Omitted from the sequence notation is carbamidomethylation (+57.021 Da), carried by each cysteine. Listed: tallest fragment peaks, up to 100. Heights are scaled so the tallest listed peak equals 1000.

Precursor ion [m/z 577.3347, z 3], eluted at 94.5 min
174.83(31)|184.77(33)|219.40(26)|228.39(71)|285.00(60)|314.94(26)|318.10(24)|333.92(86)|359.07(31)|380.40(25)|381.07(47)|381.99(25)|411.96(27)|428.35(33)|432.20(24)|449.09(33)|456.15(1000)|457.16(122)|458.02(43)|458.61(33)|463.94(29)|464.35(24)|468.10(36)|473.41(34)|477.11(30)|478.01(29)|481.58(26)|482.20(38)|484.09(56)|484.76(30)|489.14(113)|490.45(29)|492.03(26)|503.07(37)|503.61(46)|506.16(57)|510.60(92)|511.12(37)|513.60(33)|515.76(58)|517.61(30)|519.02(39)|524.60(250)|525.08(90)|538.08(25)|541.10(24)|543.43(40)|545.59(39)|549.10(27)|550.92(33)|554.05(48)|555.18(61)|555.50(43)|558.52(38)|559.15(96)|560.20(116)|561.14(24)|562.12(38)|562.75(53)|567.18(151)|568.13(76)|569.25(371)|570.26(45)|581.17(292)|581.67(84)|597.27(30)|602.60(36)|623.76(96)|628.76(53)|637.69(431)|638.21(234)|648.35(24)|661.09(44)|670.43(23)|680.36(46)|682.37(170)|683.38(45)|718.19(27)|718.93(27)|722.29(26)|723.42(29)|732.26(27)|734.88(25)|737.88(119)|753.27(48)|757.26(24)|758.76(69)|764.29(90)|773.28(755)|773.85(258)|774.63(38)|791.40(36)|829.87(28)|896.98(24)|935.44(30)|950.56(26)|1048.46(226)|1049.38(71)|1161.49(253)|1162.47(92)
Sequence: ALADLLHQDAIIPALR, almost certain, 99%
Formula: C78H132N22O22
Theoretical neutral mass: 1728.9887 Da
Matched intensity: 58%
Bonds covered: 11 of 15
Neutral mass: 1728.982 Da
Assigned peaks:
m/z 456.15: y4
m/z 773.28: y14^2
m/z 637.69: b12^2
m/z 569.25: y5
m/z 581.17: b11^2
m/z 1161.49: b11
m/z 524.60: b10^2
m/z 1048.46: b10
m/z 682.37: y6
m/z 567.18: y10^2
m/z 457.16: y4+i
m/z 737.88: y13^2
m/z 489.14: b9^2
m/z 623.76: y11^2
m/z 1162.47: b11+i
m/z 764.29: y14-H2O^2
m/z 1049.38: b10+i
m/z 484.09: b5
m/z 680.36: y12^2
m/z 570.26: y5+i
m/z 683.38: y6+i
m/z 359.07: y3
m/z 597.27: b6
m/z 829.87: y15^2

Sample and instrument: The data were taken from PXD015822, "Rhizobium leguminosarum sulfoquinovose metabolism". Sample species: Rhizobium cf. leguminosarum. Enzyme used for proteolysis: trypsin. The fragmentation method was CID, and the measurements were made on LTQ Orbitrap Elite. Fragments were measured at unit resolution, so match them within 0.5 m/z.